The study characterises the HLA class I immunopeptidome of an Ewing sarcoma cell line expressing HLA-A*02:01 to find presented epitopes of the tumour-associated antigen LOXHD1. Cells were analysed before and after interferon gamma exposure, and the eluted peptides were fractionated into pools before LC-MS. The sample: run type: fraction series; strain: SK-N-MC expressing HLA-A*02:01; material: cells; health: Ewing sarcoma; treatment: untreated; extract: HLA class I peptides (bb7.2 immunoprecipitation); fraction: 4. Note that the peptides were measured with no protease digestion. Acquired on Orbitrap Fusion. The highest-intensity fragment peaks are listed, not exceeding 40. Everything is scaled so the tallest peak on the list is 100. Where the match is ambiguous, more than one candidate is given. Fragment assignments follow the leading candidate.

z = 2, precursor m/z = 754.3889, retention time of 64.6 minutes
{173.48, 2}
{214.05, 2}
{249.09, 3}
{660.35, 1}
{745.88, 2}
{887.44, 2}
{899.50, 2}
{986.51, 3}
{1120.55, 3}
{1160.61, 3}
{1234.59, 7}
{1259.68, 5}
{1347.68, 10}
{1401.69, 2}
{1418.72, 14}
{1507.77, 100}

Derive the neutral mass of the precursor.
First m/z − 1.00728, then × 2: 1506.763 Da.

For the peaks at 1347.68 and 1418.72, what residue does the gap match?
That is a gap of 71.04, so it matches alanine (A) (residue mass 71.04).

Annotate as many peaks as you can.
y(9) 899.50, y(11) 1160.61, y(12) 1259.68, b(2) 249.09, b(10) 1120.55, b(11) 1234.59, b(12) 1347.68, b(13) 1418.72, b(13)-NH3 1401.69, prec-NH3^2 745.88, prec 1507.77

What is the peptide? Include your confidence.
TM(+15.99)VNFGRQGLNLAA, 0.99

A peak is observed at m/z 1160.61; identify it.
Ion y(11) is the peak at m/z 1160.61: the last 11 residues (NFGRQGLNLAA), charge 1+.

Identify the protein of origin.
Receptor expression-enhancing protein 3 (REEP3, Q6NUK4), residues 117 to 130.

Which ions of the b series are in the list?
b2, b10, b11, b12 and b13.